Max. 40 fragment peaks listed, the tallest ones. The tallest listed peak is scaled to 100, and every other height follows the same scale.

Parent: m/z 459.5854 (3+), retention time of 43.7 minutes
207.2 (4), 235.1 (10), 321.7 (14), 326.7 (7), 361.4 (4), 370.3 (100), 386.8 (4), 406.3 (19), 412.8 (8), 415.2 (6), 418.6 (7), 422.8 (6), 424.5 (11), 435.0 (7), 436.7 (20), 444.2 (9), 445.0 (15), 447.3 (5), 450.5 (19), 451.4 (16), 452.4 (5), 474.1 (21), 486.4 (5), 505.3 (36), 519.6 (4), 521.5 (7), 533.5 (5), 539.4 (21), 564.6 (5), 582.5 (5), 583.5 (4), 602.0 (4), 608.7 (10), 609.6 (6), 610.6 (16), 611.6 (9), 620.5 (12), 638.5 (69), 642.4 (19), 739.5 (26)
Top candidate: (+304.21)-FSVPHVC(+57.02)AR (99%)
Mods: a TMTpro tag on the N-terminus and carbamidomethylation on C7
Molecular formula: C55[13C]7H98N16[15N]2O15S
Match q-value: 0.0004
From protein: Protein transport protein Sec16A (SEC16A, O15027)
Residues the ladder does not order: F1-S2, C7-A8
Fragment matches:
321.7	y5++
370.3	y6++
406.3	y3
436.7	b5++
486.4	b6++
505.3	y4
521.5	b2-H2O
539.4	b2
602.0	b8++
610.6	a3
620.5	b3-H2O
638.5	b3
642.4	y5
739.5	y6

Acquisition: The sample was prepared from Homo sapiens. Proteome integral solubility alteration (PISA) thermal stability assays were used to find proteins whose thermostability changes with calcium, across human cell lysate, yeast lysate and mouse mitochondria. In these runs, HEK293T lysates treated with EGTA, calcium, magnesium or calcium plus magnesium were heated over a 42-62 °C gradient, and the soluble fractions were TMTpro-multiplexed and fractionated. Sample details: strain: HEK293T; material: cell lysate, soluble fraction after heating; treatment: thermal gradient 42-62 °C (PISA). Protein cleavage by trypsin. MS/MS on Orbitrap Eclipse, fragmentation by CID. Low-resolution MS/MS; allow 0.5 m/z on fragment masses.